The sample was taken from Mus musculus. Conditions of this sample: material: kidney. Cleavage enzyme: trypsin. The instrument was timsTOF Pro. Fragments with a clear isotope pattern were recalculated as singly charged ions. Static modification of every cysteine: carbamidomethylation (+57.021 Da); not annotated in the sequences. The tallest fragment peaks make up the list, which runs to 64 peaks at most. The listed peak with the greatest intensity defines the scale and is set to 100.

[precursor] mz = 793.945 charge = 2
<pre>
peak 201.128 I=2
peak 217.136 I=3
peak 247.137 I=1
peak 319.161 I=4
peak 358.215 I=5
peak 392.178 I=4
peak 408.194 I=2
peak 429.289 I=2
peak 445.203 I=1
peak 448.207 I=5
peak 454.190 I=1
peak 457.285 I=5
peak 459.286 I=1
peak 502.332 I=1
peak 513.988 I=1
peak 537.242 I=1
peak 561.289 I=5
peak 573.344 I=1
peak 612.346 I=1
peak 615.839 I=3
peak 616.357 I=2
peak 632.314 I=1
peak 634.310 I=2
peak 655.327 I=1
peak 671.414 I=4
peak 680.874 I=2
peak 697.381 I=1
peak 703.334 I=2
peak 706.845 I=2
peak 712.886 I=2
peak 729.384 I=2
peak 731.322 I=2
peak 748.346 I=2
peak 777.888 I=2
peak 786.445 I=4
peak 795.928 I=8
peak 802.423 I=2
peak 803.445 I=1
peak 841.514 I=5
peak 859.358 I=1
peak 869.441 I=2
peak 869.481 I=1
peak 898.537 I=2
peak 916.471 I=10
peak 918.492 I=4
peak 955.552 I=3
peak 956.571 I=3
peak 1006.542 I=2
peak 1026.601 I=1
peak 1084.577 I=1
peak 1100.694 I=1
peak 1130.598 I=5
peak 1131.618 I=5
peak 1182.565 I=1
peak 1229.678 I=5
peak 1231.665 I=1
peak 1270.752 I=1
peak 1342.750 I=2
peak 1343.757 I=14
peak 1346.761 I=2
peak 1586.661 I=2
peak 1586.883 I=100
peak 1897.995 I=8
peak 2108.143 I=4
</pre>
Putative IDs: {"MLLVK[+86.0368]NIQLEDGK": "strong"}
Modified residues: hydroxyisobutyrylation on K5; Elemental formula: C70H123N17O22S; Monoisotopic mass: 1585.8749 Da; Cleavages seen: 9 of 12; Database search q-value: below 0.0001; Order not shown by the fragments: M1-L2, D11-K13
Peaks accounted for: y3 (319.16), y4 (448.21), y5 (561.29), y7 (802.42), y8 (916.47), y9 (1130.60), y10 (1229.68), y11 (1342.75), b3 (358.22), b4 (457.29), b5 (671.41), b7 (898.54), b8 (1026.60), a2 (217.14), a4 (429.29), prec (1586.88)